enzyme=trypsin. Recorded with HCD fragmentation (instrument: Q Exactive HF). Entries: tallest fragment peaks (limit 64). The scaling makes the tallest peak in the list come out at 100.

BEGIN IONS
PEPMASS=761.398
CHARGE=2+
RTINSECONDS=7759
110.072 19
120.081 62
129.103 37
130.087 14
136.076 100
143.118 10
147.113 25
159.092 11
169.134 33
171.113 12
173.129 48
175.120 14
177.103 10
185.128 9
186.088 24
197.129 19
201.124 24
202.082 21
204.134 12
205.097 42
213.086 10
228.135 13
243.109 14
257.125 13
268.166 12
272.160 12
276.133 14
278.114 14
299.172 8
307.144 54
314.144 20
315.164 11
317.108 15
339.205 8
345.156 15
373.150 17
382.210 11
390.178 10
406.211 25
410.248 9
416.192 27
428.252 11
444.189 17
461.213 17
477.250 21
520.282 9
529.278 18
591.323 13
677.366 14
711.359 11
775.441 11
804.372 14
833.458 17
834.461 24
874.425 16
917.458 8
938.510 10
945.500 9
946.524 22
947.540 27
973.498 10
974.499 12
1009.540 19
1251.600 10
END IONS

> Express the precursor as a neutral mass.
1520.781 Da. Working: subtract the proton mass 1.00728 from the m/z, then multiply by 2.

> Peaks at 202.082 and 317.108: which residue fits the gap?
Gap 115.026: aspartate (D), residue mass 115.027.

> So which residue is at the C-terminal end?
K = lysine.

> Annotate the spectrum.
129.103: y1-H2O; 130.087: y1-NH3; 136.076: immonium Y; 147.113: y1; 202.082: b2; 317.108: b3; 520.282: y4; 591.323: y5; 775.441: y7; 938.510: y8; 1009.540: y9

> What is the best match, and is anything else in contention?
1. SNDPVAYALAEMLK - almost certain, 99%

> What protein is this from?
Tropomodulin 1 (TMOD1, A0ABI7WQX6), residues 236 to 249.

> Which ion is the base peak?
The peak at m/z 136.076 is assigned to immonium Y, which represents the immonium ion of tyrosine.